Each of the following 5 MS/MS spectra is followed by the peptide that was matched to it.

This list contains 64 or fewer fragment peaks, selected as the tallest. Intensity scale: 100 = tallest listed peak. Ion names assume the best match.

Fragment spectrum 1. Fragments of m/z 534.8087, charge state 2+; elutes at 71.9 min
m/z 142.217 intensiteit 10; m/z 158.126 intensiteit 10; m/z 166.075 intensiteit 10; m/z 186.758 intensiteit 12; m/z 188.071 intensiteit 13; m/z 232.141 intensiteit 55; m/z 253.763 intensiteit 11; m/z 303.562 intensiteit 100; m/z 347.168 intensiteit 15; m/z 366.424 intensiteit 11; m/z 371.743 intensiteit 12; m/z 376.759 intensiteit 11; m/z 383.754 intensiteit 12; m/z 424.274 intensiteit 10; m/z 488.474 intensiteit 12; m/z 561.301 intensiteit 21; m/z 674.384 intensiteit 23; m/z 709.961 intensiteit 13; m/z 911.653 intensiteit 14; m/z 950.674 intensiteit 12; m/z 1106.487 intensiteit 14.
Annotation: 232.141 [y2], 347.168 [y3], 561.301 [y5], 674.384 [y6]
Peptide: (-17.03)-QVAILLTDGR - 0.90
Mods: cyclisation to pyroglutamate on the N-terminus | Formula: C47H81N13O15 | Monoisotopic mass: 1067.5975 Da | Backbone bonds with an ion: 4 of 9 | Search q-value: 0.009 | Protein: Collagen type XXII alpha 1 chain (COL22A1, A0A9L0TPS7) | Protein positions: 153-162

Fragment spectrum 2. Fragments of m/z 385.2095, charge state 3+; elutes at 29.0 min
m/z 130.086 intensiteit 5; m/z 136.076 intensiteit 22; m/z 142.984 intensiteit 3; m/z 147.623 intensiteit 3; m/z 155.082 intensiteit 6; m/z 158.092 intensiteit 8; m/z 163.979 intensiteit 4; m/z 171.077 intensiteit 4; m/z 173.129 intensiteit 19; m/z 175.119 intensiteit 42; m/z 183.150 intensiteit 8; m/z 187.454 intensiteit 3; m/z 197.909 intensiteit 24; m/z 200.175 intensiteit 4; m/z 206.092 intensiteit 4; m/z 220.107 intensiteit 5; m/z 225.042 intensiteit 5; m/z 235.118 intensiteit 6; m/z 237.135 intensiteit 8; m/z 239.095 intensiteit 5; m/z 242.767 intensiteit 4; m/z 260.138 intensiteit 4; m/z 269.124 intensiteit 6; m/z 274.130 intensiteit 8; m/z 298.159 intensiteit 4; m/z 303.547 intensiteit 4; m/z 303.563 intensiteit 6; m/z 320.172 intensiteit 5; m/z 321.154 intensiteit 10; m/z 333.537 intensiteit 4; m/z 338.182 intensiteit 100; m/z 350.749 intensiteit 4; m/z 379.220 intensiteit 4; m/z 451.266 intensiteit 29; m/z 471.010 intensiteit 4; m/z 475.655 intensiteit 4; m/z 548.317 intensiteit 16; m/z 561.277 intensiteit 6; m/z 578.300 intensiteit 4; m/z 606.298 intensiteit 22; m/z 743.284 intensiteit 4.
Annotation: 136.076 [immonium Y], 155.082 [internal PG], 158.092 [y1-NH3], 173.129 [a2], 175.119 [y1], 235.118 [internal HP], 237.135 [internal VH], 269.124 [internal PGN], 320.172 [b3-H2O], 321.154 [y2-NH3], 338.182 [b3], 451.266 [y3], 548.317 [y4], 606.298 [b6]
Peptide: TVHPGNPIYR - 0.90
Mods: none | Formula: C52H80N16O14 | Monoisotopic mass: 1152.6040 Da | Backbone bonds with an ion: 4 of 9 | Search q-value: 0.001 | Protein: Enamelin (ENAM, F6TG14) | Protein positions: 369-378

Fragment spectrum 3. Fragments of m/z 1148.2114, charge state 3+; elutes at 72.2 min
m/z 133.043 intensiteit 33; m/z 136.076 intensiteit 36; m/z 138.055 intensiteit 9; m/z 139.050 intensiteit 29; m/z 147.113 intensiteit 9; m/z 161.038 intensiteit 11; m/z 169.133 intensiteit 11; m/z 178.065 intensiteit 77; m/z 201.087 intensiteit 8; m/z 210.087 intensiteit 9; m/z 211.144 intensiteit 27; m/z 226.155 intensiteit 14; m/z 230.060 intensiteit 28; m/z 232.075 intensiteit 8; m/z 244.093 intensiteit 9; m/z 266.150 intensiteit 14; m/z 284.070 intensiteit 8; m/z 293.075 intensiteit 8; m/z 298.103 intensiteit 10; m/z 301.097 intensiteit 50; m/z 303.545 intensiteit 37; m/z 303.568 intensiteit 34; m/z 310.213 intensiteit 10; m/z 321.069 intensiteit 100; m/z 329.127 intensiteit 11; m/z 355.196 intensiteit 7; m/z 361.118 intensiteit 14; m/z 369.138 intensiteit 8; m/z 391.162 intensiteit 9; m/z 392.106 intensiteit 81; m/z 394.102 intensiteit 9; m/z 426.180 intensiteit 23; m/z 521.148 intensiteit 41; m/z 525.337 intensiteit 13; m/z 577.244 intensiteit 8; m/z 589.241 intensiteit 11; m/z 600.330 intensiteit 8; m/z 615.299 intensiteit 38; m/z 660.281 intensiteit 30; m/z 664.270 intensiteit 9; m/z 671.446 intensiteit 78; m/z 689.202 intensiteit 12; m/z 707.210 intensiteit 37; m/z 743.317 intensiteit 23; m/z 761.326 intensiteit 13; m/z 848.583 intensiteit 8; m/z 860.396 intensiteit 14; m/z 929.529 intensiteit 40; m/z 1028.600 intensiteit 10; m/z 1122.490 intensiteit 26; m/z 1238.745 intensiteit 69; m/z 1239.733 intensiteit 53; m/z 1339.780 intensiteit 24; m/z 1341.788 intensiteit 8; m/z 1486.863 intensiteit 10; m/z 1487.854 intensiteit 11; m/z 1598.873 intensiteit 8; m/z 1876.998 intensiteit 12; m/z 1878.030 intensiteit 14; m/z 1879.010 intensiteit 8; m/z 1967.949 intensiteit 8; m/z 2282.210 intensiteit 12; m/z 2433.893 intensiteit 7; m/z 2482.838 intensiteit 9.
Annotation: 133.043 [a1], 136.076 [immonium Y], 147.113 [y1], 201.087 [internal AE], 211.144 [internal PL], 226.155 [internal PK], 232.075 [internal C(+57.02)A], 244.093 [internal DQ], 266.150 [internal PPA], 293.075 [a2], 310.213 [internal PLV], 321.069 [b2], 329.127 [internal PAC(+57.02)], 355.196 [internal EPK], 361.118 [internal C(+57.02)AE], 391.162 [internal FDQ], 392.106 [b3], 426.180 [internal PPAC(+57.02)], 521.148 [b4], 525.337 [internal PKSLV], 589.241 [internal PPAC(+57.02)Y], 660.281 [internal PPAC(+57.02)YA], 671.446 [y6], 689.202 [b6-H2O], 707.210 [b6], 929.529 [y8], 1028.600 [y9], 1238.745 [y11], 1339.780 [y12], 1486.863 [y13], 1487.854 [y13+i], 1876.998 [y16]
Peptide: C(+57.02)C(+57.02)AEADPPAC(+57.02)YATVFDQFTPLVEEPKSLVK - 0.90
Mods: carbamidomethylation on C1, carbamidomethylation on C2 and carbamidomethylation on C10 | Formula: C152H232N36O49S3 | Monoisotopic mass: 3441.5931 Da | Backbone bonds with an ion: 12 of 29 | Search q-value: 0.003 | Protein: Albumin (ALB, A0A3Q2I2E9) | Protein positions: 420-449

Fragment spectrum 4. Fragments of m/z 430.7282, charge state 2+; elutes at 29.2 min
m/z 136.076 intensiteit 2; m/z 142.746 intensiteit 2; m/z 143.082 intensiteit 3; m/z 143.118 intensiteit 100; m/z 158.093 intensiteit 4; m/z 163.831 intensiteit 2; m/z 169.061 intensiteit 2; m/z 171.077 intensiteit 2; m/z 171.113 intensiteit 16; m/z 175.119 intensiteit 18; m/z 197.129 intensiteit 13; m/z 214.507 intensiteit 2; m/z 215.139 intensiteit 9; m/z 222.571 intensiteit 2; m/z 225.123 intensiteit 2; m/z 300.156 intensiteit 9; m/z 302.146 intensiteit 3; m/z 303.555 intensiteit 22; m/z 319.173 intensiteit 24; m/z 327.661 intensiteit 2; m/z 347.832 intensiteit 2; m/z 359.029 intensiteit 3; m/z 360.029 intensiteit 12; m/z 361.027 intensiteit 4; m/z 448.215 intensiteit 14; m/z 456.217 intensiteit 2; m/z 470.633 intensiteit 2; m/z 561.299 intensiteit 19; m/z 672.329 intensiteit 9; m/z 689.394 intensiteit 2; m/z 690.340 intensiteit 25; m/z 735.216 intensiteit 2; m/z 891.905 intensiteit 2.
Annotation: 143.118 [a2], 158.093 [y1-NH3], 171.113 [b2], 175.119 [y1], 300.156 [b3], 302.146 [y3-NH3], 319.173 [y3], 448.215 [y4], 561.299 [y5], 672.329 [y6-H2O], 690.340 [y6]
Peptide: GIEIEGSR - 0.98
Mods: none | Formula: C35H61N11O14 | Monoisotopic mass: 859.4399 Da | Backbone bonds with an ion: 5 of 7 | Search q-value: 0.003 | Protein: Dentin sialophosphoprotein (DSPP, F7BYK3) | Protein positions: 347-354

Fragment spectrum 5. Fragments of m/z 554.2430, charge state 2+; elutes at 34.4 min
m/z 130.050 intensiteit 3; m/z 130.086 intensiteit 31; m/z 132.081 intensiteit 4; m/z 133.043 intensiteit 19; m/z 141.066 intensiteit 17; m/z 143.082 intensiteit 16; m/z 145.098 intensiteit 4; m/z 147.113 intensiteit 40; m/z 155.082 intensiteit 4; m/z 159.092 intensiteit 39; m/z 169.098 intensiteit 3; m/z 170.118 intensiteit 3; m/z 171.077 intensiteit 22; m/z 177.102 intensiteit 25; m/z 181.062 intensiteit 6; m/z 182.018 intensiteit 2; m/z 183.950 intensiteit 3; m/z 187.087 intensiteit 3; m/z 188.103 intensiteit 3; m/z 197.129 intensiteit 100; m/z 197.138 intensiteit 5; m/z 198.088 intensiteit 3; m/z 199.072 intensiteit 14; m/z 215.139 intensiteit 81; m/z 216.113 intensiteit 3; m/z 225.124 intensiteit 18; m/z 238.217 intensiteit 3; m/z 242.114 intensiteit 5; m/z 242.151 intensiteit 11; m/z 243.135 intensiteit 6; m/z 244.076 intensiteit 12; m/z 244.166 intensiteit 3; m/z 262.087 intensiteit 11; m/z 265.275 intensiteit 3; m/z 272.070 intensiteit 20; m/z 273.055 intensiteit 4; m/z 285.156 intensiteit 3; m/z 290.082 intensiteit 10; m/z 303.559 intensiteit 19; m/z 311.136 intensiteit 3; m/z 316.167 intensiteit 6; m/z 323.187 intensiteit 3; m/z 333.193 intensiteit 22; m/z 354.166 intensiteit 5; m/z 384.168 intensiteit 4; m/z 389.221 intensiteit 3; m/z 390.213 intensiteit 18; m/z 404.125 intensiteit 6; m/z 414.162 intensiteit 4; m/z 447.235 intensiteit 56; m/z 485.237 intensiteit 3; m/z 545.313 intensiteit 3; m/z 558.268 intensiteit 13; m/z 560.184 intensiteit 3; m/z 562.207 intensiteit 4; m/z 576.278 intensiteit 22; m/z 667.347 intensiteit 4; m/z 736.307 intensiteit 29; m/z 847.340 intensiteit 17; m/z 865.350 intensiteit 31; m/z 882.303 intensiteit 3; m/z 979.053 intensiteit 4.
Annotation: 130.086 [y1-NH3], 133.043 [immonium C(cam)], 147.113 [y1], 159.092 [immonium W], 215.139 [a2], 225.124 [b2-H2O], 243.135 [b2], 262.087 [internal EC(+57.02)-CO], 272.070 [internal EC(+57.02)-H2O], 290.082 [internal EC(+57.02)], 316.167 [y2-NH3], 333.193 [y2], 354.166 [b3-H2O], 390.213 [y3], 404.125 [internal C(+57.02)EGG], 447.235 [y4], 558.268 [y5-H2O], 576.278 [y5], 736.307 [y6], 847.340 [y7-H2O], 865.350 [y7]
Peptide: ELEC(+57.02)EGGWK - 0.99
Mods: carbamidomethylation on C4 | Formula: C47H70N12O17S | Monoisotopic mass: 1106.4703 Da | Backbone bonds with an ion: 7 of 8 | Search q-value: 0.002 | Protein: Collagen alpha-2(XI) chain (COL11A2, A0A9L0SVZ6) | Protein positions: 225-233

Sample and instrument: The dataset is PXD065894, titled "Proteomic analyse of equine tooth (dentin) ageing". Species sampled: Equus caballus. The protein sample was treated with trypsin for digestion. Data were collected on Q Exactive HF.